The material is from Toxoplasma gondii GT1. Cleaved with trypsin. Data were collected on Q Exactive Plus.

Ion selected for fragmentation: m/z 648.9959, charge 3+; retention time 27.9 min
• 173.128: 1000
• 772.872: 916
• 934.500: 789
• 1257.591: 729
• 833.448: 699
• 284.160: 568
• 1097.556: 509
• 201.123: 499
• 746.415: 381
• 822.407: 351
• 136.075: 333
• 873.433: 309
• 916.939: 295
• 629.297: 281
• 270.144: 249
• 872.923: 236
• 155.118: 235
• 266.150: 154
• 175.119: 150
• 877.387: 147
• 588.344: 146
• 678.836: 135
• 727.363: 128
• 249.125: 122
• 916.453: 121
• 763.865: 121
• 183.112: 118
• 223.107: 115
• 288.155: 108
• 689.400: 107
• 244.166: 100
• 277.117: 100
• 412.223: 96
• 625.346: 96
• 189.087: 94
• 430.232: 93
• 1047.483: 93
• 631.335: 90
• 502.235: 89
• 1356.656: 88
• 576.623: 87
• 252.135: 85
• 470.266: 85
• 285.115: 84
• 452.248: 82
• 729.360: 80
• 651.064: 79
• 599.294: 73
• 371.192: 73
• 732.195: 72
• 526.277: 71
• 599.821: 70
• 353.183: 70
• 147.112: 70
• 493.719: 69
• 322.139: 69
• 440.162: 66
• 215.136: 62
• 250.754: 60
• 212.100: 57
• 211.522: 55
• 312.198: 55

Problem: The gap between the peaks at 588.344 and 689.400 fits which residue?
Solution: It works out to 101.056, which fits threonine (T) (residue mass 101.048).

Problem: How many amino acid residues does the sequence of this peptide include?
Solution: It has 18 residues.

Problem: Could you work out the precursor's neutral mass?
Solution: The calculation (m/z − 1.00728) × 3 returns 1943.966 Da.

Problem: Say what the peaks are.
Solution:
- imm. Y, 136.075
- y1, 147.112
- a2, 173.128
- b2-H2O, 183.112
- internal ST, 189.087
- b2, 201.123
- y2, 244.166
- internal STV-H2O, 270.144
- b3-H2O, 284.160
- internal STV, 288.155
- b5-H2O, 470.266
- y5, 588.344
- y11(2+), 629.297
- y12(2+), 678.836
- y6, 689.400
- y13(2+), 729.360
- y7, 746.415
- y14-H2O(2+), 763.865
- y14(2+), 772.872
- y15(2+), 822.407
- y8, 833.448
- y16(2+), 872.923
- y16(2+) 13C, 873.433
- y17(2+), 916.453
- y9, 934.500
- y10, 1097.556
- y11, 1257.591
- y12, 1356.656

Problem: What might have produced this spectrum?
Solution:
1. LSTVSTVC(cam)YTSGTTSRPK: firm